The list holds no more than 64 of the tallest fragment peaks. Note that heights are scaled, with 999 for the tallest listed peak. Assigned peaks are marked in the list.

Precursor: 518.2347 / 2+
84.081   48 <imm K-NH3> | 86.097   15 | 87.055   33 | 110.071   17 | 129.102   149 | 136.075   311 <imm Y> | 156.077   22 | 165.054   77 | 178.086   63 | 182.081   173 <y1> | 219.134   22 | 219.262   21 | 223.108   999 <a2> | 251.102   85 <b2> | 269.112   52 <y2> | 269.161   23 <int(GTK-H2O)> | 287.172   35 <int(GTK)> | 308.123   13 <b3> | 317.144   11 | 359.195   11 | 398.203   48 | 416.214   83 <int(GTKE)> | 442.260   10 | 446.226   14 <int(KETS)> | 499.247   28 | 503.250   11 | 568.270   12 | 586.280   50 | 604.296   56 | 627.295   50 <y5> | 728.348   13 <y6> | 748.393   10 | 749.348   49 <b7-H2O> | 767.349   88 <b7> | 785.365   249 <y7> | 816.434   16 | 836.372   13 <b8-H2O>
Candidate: SYGTKETSY, near certain
Mods: none
Formula: C45H66N10O18
Share of listed intensity explained: 77%
Protein: Sorting and assembly machinery component 50 homolog (SAMM50, Q9Y512)
Protein positions: 164-172
Taxon: Homo sapiens
Measured neutral mass: 1034.455 Da
Order not shown by the fragments: S1-Y2, K5-T7

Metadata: Sample origin: Homo sapiens. Conditions of this sample: extract: MHC class I immunoprecipitated peptides. The analysis was done without digesting the sample with a protease. Source instrument: orbitrap.